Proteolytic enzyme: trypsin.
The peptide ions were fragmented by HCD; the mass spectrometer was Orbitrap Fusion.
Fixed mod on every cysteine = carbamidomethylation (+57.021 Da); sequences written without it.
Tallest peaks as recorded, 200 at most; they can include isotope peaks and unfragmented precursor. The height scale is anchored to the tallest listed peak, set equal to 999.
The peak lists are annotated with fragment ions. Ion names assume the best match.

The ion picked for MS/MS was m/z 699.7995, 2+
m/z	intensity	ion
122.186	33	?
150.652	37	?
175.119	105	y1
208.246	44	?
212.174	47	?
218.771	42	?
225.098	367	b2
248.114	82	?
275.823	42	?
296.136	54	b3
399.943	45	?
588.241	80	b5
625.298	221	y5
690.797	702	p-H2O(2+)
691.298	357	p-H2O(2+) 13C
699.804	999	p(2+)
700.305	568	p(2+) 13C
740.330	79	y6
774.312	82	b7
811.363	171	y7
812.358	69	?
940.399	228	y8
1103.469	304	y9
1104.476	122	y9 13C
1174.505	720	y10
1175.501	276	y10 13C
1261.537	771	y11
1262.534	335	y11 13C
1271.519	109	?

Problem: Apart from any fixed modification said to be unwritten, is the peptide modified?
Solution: No modifications to list.

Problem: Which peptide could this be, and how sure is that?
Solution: HSAYEADTSFDR
P(correct): 0.99
Other contenders: -

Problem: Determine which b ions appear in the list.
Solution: b2, b3, b5 and b7.

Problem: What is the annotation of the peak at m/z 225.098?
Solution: The peak at m/z 225.098 is assigned to b2, which represents the first 2 residues (HS), charge 1+.